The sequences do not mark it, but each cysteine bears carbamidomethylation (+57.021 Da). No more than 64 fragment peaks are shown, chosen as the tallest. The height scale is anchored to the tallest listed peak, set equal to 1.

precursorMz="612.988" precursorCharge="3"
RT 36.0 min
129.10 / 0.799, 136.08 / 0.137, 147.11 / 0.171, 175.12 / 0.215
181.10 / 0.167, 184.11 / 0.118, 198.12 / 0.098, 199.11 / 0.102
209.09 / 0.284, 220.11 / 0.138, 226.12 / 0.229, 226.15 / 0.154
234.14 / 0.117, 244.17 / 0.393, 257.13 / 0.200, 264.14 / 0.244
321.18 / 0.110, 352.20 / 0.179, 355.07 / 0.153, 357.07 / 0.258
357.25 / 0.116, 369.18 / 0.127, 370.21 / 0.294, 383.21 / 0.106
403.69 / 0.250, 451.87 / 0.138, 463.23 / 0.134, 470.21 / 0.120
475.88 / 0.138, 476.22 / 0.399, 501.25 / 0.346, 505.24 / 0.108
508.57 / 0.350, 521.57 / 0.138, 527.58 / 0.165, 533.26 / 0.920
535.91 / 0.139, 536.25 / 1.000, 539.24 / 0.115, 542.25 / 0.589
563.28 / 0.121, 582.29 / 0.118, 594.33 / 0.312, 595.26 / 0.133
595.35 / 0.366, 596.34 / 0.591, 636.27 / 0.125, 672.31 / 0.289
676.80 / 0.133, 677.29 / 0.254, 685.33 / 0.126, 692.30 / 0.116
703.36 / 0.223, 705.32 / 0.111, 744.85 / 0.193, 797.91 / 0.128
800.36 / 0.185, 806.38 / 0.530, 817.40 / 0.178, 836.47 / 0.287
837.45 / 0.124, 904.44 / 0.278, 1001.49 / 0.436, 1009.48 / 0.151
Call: NKPKPAAEPSNGIPDSSK
Assignment confidence: firm
Modifications: none; Calculated mass: 1835.9377 Da; From protein: Spermatogenesis-associated serine-rich protein 2 (SPATS2, Q86XZ4); Position in protein: 94-111; Taxon: Homo sapiens; Order not fixed by the main ion series: N1-K2, P3-K4, P5-E8, G12-I13, P14-D15
Peak assignments:
129.10  y1-H2O
147.11  y1
226.12  b2-NH3
234.14  y2
321.18  y3
369.18  internal-PAAE
501.25  y10²⁺
533.26  y5
594.33  internal-PKPAAE
685.33  y14²⁺
703.36  y7
797.91  y16²⁺
817.40  y8
836.47  b8
904.44  y9
1001.49  y10

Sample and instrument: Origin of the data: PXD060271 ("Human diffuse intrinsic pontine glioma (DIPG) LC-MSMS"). This sample is of Homo sapiens origin. Experimental condition: material: cells; extract: anti-Flag immunoprecipitation. For digestion, trypsin was used. The spectra come from Q Exactive HF, and fragmentation was by HCD.